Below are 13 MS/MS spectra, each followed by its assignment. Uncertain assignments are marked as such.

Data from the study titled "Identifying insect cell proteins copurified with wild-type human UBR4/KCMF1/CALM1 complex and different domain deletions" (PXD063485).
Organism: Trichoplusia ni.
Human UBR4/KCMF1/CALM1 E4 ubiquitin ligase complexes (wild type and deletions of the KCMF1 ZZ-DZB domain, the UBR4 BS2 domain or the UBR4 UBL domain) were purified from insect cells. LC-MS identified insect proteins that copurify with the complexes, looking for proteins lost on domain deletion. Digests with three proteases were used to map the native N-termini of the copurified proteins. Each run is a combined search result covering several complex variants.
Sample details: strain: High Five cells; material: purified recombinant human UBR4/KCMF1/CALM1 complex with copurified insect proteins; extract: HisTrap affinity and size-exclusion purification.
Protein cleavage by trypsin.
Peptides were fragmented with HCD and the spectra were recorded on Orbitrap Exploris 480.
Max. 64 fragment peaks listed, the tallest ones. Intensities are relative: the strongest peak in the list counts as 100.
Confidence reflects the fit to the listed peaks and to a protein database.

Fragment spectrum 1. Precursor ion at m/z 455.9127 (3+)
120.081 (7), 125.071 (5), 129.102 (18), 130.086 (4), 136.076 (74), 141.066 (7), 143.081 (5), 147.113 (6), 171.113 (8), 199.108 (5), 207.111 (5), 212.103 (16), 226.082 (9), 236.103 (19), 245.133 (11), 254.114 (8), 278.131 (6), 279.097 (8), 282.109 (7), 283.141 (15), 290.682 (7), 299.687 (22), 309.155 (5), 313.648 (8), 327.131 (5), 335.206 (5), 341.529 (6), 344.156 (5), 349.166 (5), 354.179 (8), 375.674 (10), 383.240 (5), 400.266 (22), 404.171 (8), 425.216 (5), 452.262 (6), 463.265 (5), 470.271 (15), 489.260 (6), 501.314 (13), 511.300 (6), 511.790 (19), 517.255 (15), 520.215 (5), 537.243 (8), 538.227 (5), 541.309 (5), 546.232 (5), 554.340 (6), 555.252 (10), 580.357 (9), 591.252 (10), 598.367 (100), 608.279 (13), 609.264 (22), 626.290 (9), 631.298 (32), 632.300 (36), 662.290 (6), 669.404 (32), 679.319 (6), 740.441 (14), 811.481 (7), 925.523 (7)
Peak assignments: 598.367 y5; 669.404 y6; 400.266 y3; 609.264 b6-NH3; 299.687 y5++; 511.790 y10++; 129.102 y1-H2O; 212.103 internal PN; 283.141 internal PNA; 740.441 y7; 608.279 b6-H2O; 501.314 y4; 555.252 b5; 626.290 b6; 226.082 b2-NH3; 580.357 y5-H2O; 354.179 internal PNAA; 537.243 b5-H2O; 171.113 internal TP-CO; 811.481 y8; 925.523 y9; 290.682 y5-H2O++; 452.262 internal PTPR; 147.113 y1; 341.529 y10+++; 679.319 b7-H2O; 463.265 y9++; 383.240 y3-NH3; 335.206 y6++; 327.131 b3-NH3; 538.227 b5-NH3; 199.108 internal TP; 425.216 internal PNAAA; 344.156 b3; 143.081 internal AA; 130.086 y1-NH3
Call: (cam)-QGTPNAAAPTPRK 75%; something unlisted 25%

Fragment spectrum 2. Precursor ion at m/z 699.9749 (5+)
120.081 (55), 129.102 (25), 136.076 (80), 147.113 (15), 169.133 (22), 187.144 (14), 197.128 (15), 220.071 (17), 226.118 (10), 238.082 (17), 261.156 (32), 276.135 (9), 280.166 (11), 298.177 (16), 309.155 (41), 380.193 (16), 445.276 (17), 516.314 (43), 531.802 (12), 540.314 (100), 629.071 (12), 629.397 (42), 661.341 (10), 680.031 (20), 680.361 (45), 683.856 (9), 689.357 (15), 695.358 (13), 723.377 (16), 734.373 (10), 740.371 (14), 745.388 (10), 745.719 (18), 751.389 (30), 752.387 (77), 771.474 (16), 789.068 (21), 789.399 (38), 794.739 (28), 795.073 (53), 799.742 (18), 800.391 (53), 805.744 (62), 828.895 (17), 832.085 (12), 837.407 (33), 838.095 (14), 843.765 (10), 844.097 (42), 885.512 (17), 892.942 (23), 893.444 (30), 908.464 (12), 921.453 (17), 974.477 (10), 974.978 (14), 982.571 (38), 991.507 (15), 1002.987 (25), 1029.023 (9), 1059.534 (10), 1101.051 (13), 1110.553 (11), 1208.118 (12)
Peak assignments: 540.314 y11++; 136.076 immonium Y; 805.744 b23+++; 800.391 b15++; 516.314 y5; 629.397 y6; 309.155 internal PPN; 982.571 y10; 261.156 y2; 751.389 b22+++; 893.444 b17++ iso1; 129.102 y1-H2O; 892.942 b17++; 169.133 internal PV-CO; 445.276 y4; 828.895 b16++; 885.512 y9; 771.474 y8; 298.177 internal PVT; 380.193 internal PPNA; 197.128 internal PV; 147.113 y1; 838.095 b24+++; 531.802 y11-NH3++; 1208.118 b23++; 908.464 b26+++; 280.166 internal PVT-H2O
Call: AIYNSRRHAAAEGSDGKPVTLGYPPNAALAALNK picked at isotope +2 90%
Mods: none; Matched intensity: 51%; Cleavages seen: 13 of 33; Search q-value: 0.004

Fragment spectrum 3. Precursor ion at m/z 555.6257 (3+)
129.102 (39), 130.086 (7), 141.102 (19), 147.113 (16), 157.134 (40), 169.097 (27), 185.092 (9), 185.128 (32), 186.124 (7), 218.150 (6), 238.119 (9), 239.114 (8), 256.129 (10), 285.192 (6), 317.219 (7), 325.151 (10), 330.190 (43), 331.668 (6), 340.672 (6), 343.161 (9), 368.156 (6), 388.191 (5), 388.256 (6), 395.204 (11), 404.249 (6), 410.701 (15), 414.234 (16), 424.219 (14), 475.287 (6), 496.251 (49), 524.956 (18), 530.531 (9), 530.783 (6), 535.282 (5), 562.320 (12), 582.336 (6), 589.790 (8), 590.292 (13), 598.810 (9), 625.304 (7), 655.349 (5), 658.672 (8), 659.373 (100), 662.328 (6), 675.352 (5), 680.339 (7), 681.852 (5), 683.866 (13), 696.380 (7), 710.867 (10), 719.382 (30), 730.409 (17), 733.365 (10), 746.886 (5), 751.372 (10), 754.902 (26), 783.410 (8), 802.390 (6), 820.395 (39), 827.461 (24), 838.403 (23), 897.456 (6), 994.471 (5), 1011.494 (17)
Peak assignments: 659.373 y7; 496.251 b4; 330.190 y7++; 129.102 a1; 820.395 b8-H2O; 169.097 internal PA; 827.461 y9; 838.403 b8; 141.102 internal PA-CO; 730.409 y8; 147.113 y1; 414.234 y9++; 410.701 b8-H2O++; 424.219 internal PAPSA; 562.320 y6; 395.204 b3; 733.365 b7-H2O; 751.372 b7; 256.129 internal PSA; 343.161 internal PSAS; 238.119 internal PSA-H2O; 185.092 internal PS; 239.114 internal TH; 130.086 y1-NH3; 680.339 b6; 317.219 y3; 218.150 y2; 340.672 b6++; 404.249 y4; 662.328 b6-H2O; 475.287 y5; 331.668 b6-H2O++
Call: (cam)-VTHTPSASPAPSASVAK 55%; VTH(cam)TPSASPAPSASVAK 20%; something unlisted 25%
The fragments leave the site open.

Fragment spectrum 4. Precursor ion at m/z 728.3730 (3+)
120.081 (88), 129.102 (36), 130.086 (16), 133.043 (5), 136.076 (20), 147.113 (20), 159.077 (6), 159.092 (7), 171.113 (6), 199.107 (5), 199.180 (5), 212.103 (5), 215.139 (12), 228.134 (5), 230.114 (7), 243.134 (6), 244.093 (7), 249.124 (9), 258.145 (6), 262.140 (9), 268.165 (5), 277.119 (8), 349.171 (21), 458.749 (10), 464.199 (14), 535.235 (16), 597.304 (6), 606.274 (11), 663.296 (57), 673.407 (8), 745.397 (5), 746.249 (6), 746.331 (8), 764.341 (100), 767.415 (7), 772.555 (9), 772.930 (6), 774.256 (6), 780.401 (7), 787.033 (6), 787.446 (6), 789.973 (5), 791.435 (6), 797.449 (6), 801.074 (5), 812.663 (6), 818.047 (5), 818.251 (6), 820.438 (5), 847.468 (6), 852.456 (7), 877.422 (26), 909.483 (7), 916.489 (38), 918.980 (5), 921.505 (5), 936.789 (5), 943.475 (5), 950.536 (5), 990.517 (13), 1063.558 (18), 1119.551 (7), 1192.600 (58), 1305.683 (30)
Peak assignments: 764.341 y8; 120.081 immonium F; 1192.600 b10; 663.296 y7; 916.489 b8; 129.102 y1-H2O; 1305.683 b11; 877.422 y9; 349.171 y3; 147.113 y1; 1063.558 b9; 535.235 y5; 130.086 y1-NH3; 464.199 y4; 990.517 y10; 215.139 internal IT; 606.274 y6; 458.749 b8++; 249.124 internal EF-CO; 262.140 y2; 673.407 b6; 277.119 internal EF; 746.331 y8-H2O; 230.114 internal TGA; 1119.551 y11; 244.093 internal NE; 780.401 b14-NH3++; 159.077 internal TG; 171.113 internal GI; 787.446 b7; 243.134 internal EL; 228.134 internal NL; 212.103 internal TGA-H2O
Call: KGIFNLNEFELITGAADSDK picked at isotope +1 99%
Mods: none; Matched intensity: 78%; Cleavages seen: 14 of 19; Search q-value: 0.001

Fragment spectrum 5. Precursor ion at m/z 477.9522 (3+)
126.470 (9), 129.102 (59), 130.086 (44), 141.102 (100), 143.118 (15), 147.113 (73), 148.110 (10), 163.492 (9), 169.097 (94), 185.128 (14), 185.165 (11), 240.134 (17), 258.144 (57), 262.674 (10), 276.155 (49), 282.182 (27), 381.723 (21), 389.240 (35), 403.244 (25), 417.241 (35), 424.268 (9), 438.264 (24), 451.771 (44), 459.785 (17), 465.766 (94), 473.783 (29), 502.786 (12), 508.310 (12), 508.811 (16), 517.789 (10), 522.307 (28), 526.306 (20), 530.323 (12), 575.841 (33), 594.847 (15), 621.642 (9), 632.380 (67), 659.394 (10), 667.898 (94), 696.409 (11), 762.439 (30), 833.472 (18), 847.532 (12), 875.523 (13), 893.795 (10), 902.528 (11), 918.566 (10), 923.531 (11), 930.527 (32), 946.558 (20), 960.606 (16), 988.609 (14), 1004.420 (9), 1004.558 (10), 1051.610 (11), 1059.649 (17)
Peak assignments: 141.102 a2; 667.898 y12++; 169.097 b2; 465.766 b9++; 147.113 y1; 632.380 y11++; 129.102 y1-H2O; 258.144 y2-H2O; 276.155 y2; 130.086 y1-NH3; 389.240 y3; 575.841 y10++; 930.527 b9; 522.307 b10++; 282.182 b3; 526.306 y9++; 185.128 internal AL; 902.528 a9; 1051.610 y9; 696.409 y6; 923.531 y8; 517.789 y9-NH3++; 659.394 y12-NH3++
Call: PALVQARGHIIEK 99%
Mods: none; Matched intensity: 64%; Cleavages seen: 10 of 12; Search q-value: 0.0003

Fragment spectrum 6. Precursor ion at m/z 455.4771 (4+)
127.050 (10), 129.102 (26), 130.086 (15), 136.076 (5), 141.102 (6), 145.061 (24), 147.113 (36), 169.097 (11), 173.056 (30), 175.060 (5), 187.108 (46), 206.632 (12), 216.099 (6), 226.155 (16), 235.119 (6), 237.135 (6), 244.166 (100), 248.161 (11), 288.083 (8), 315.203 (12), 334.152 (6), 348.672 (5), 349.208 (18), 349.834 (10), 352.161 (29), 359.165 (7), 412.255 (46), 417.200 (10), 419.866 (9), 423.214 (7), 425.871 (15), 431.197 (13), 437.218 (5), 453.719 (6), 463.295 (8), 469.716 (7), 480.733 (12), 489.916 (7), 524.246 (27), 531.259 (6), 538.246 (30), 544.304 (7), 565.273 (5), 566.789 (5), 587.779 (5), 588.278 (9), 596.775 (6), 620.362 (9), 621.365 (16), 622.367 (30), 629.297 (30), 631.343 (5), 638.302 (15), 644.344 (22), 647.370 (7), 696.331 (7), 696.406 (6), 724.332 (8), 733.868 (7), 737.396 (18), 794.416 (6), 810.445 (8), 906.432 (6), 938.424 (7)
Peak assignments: 244.166 y2; 412.255 y4; 187.108 a2; 147.113 y1; 629.297 b11-H2O++; 538.246 b9++; 352.161 b3; 129.102 y1-H2O; 644.344 y6; 226.155 y2-H2O; 130.086 y1-NH3; 425.871 b11+++; 638.302 b11++; 315.203 y3; 206.632 y4++; 169.097 internal PA; 588.278 b10++ iso1; 724.332 internal PTHHNH; 359.165 b9+++; 733.868 y13++; 938.424 b8; 469.716 b8++; 235.119 internal HP; 334.152 b3-H2O; 237.135 internal VH; 141.102 internal PA-CO; 587.779 b10++
Call: DVHPTHHNHVTMPAPK picked at isotope +1 99%
Mods: none; Matched intensity: 58%; Cleavages seen: 9 of 15; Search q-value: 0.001

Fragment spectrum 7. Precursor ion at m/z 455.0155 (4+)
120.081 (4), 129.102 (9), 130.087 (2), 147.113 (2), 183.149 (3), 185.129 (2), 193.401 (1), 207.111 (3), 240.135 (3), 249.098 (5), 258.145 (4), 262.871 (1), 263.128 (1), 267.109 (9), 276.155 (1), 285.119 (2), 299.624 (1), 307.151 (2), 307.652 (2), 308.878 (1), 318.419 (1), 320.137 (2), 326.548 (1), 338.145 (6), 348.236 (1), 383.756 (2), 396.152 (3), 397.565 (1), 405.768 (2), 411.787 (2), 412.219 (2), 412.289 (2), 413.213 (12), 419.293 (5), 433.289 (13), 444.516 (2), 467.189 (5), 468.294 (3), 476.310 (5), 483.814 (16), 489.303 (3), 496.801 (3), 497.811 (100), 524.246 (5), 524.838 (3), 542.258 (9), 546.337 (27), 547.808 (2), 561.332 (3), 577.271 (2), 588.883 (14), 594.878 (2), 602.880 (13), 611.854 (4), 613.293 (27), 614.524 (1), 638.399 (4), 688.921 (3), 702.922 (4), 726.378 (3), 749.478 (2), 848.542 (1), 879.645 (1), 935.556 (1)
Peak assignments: 497.811 b8++; 546.337 b9++; 613.293 y5; 433.289 b7++; 602.880 b10++; 413.213 y3; 542.258 y4; 267.109 internal EH; 129.102 a1; 338.145 internal AEH; 524.246 y4-H2O; 249.098 internal EH-H2O; 467.189 internal AEHE; 258.145 y2-H2O; 638.399 b11++; 702.922 b12++; 396.152 internal EHE; 207.111 y3++; 726.378 y6; 489.303 b8-NH3++; 147.113 y1; 383.756 b6++; 320.137 internal AEH-H2O; 307.151 y5++; 130.087 y1-NH3; 749.478 b6-NH3; 412.219 y7++; 185.129 internal LA; 848.542 b7-NH3; 276.155 y2; 348.236 b5++
Call: (carb)-LIRLRAVEPLAEHEK 80%; something unlisted 20%

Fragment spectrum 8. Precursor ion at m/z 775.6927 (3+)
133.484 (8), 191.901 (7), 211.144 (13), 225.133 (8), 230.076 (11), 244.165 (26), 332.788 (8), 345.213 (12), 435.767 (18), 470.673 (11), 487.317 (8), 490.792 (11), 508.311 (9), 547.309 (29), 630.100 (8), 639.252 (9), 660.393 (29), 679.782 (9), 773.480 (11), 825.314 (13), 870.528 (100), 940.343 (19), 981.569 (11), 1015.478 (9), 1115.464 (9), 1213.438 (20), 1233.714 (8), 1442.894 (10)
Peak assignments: 870.528 y8; 660.393 y6; 547.309 y5; 244.165 y2; 1213.438 b11; 940.343 b8; 435.767 y8++; 211.144 internal PL; 825.314 b7; 345.213 y3; 773.480 y7; 470.673 b8++; 230.076 internal DN; 981.569 y9-NH3; 490.792 y9-H2O++; 639.252 b5; 1115.464 b11-H3PO4
Call: VRTS(ph)DGEDSADNQPLITTTPK 65%; VRT(ph)SDGEDSADNQPLITTTPK 35%
The fragments leave the site open.

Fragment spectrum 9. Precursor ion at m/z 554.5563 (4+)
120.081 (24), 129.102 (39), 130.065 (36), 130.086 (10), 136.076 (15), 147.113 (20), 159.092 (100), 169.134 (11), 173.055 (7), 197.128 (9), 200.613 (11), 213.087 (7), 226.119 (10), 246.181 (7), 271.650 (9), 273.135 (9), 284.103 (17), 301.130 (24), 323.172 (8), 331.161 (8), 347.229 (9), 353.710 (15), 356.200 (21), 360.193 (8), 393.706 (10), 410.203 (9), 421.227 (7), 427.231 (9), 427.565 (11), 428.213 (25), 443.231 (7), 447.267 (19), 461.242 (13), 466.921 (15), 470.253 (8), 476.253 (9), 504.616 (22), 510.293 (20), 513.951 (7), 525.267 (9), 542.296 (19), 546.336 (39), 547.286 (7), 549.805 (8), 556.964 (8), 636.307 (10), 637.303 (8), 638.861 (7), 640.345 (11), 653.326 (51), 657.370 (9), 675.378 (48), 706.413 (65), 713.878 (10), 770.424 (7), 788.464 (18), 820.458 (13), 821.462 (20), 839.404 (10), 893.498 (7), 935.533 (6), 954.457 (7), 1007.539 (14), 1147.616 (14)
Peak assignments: 675.378 y6; 129.102 y1-H2O; 546.336 y5; 120.081 immonium F; 301.130 b2; 147.113 y1; 447.267 y4; 788.464 y7; 136.076 immonium Y; 1147.616 y10; 640.345 b11++; 427.565 b11+++ iso1; 130.086 y1-NH3; 713.878 b12++; 427.231 b11+++; 657.370 y6-H2O; 273.135 a2; 476.253 b12+++; 549.805 prec-H2O++++; 470.253 b8++; 556.964 b14+++; 893.498 y16++; 770.424 b13++; 513.951 b13+++; 935.533 y8
Call: HYKPNVSLKPDFLEVGRSK picked at isotope +1 99%
Mods: none; Matched intensity: 37%; Cleavages seen: 10 of 18; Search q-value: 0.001

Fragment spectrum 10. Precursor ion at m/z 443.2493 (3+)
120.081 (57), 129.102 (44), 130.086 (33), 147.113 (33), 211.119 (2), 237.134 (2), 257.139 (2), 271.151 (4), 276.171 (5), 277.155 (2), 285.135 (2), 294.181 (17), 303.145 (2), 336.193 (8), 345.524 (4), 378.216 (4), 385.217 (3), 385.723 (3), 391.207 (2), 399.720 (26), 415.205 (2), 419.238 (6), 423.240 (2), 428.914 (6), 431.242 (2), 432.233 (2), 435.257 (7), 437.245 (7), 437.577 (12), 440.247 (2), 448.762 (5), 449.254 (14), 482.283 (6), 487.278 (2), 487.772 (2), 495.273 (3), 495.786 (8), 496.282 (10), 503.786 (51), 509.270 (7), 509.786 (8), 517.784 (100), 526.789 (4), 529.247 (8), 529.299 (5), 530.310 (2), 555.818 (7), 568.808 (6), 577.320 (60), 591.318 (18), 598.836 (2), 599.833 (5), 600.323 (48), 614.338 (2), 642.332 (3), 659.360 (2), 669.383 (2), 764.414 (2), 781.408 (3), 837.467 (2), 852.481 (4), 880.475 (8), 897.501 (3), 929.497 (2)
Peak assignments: 517.784 b9++; 120.081 immonium F; 129.102 y1-H2O; 147.113 y1; 130.086 y1-NH3; 399.720 b7++; 591.318 b10++; 294.181 y2; 449.254 b8++; 437.577 prec-NH3+++; 529.247 b5; 880.475 b8-NH3; 509.270 b9-NH3++; 437.245 prec-H2O+++; 448.762 y7-NH3++; 276.171 y2-H2O; 529.299 y9++; 271.151 b2; 897.501 b8; 642.332 b6; 781.408 b7-NH3; 598.836 y10-NH3++; 285.135 internal HF; 257.139 internal HF-CO; 431.242 y3; 237.134 internal VH; 415.205 b4; 530.310 y4; 440.247 b8-H2O++; 391.207 b7-NH3++; 614.338 a6; 277.155 y2-NH3; 669.383 y5-NH3
Call: (carb)-ARGSNLRVHFK 70%; something unlisted 30%

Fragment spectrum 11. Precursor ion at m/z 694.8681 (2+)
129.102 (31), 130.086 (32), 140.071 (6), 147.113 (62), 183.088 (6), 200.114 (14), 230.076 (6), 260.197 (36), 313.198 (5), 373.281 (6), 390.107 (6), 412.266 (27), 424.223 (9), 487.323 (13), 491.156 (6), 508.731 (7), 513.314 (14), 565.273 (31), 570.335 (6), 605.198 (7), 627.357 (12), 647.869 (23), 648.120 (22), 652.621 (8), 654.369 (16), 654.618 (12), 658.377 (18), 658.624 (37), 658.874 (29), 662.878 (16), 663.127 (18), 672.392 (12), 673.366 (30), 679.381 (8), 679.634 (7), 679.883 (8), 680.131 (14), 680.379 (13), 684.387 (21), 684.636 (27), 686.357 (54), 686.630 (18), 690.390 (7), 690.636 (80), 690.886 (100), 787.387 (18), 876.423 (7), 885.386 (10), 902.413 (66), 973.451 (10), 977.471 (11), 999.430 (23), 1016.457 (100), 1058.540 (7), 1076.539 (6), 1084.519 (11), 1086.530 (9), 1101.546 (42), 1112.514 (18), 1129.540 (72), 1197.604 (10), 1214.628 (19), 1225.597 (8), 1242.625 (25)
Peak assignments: 1016.457 b9; 1129.540 b10; 902.413 b8; 147.113 y1; 686.357 prec-NH3++; 1101.546 a10; 260.197 y2; 130.086 y1-NH3; 129.102 y1-H2O; 565.273 b10++; 412.266 b3; 1242.625 b11; 999.430 b9-NH3; 1214.628 a11; 1112.514 b10-NH3; 787.387 b7; 513.314 b4; 200.114 b1; 487.323 y4; 627.357 b6; 977.471 y9; 885.386 b8-NH3; 1225.597 b11-NH3; 876.423 y8; 508.731 b9++; 570.335 b5; 390.107 internal C(cam)DN; 1076.539 y10; 230.076 internal DN; 373.281 y3; 313.198 b2
Call: (carb)-RIVTGGC(cam)DNLIK 85%; something unlisted 15%
Mods: carbamylation on the N-terminus and carbamidomethylation on C7; Matched intensity: 56%; Cleavages seen: 11 of 11; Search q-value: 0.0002

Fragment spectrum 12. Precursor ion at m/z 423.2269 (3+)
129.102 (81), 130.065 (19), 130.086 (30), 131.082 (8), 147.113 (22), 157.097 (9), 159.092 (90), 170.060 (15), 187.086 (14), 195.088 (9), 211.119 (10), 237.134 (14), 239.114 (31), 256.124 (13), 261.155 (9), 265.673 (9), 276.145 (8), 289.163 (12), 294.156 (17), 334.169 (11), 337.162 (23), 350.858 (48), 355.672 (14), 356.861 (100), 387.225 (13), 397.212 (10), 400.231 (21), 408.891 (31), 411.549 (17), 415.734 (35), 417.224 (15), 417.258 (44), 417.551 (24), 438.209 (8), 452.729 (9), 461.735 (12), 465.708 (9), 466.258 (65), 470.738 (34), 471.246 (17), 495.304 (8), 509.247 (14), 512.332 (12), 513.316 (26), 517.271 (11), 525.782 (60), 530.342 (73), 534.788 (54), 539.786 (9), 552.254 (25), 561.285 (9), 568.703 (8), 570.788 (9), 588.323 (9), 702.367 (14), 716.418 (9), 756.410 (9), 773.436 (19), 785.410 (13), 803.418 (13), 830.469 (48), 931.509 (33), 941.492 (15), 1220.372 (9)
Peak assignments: 356.861 y9+++; 159.092 immonium W; 129.102 y1-H2O; 530.342 y4; 466.258 y8++; 525.782 y9-H2O++; 534.788 y9++; 830.469 y7; 417.258 y3; 415.734 y7++; 931.509 y8; 239.114 b5-H2O++; 130.086 y1-NH3; 513.316 y4-NH3; 552.254 b6; 417.551 prec-NH3+++; 337.162 b3; 147.113 y1; 400.231 y3-NH3; 773.436 y6; 417.224 prec-H2O+++; 237.134 internal VH; 387.225 y6++; 512.332 y4-H2O; 716.418 y5; 265.673 y4++; 756.410 y6-NH3; 261.155 y2; 561.285 b10++; 438.209 b4; 131.082 y2++
Call: (carb)-GVHTGGWLRNK 85%; something unlisted 15%
Mods: carbamylation on the N-terminus; Matched intensity: 69%; Cleavages seen: 9 of 10; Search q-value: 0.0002

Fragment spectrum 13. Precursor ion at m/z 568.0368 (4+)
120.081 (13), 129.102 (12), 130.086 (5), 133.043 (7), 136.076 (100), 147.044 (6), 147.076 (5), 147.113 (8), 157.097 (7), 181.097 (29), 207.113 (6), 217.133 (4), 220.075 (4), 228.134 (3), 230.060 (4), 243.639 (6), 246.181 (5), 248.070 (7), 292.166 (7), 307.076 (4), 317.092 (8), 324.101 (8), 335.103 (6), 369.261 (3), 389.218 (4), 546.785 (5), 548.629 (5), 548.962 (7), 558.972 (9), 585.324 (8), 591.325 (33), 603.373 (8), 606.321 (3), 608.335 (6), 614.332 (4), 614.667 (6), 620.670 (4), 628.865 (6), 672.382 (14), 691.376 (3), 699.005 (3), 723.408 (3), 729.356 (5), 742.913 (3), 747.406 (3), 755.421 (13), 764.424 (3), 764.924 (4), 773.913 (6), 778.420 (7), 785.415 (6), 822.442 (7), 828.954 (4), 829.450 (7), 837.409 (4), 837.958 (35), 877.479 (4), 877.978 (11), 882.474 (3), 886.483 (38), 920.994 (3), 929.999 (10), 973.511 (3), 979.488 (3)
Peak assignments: 136.076 immonium Y; 886.483 y15++; 837.958 y14++; 591.325 y15+++; 672.382 y11++; 120.081 immonium F; 755.421 y13-H2O++; 129.102 y1-H2O; 877.978 y15-NH3++; 929.999 y16++; 558.972 y14+++; 147.113 y1; 317.092 internal C(cam)SS-H2O; 324.101 b2; 829.450 y14-NH3++; 248.070 internal C(cam)S; 292.166 y2-H2O; 133.043 immonium C(cam); 335.103 internal C(cam)SS; 628.865 y10++; 130.086 y1-NH3; 147.076 y2-NH3++; 230.060 internal C(cam)S-H2O; 220.075 internal C(cam)S-CO; 764.924 y13++ iso1; 828.954 y14-H2O++; 877.479 y15-H2O++; 369.261 internal LVR; 920.994 y16-H2O++; 973.511 y17++; 764.424 y13++
Call: YC(cam)SSPFT(-h2o)TSGELVRHVRYK 20%; YC(cam)SSPFTT(-h2o)SGELVRHVRYK 20%; something unlisted 60%
The fragments leave the site open.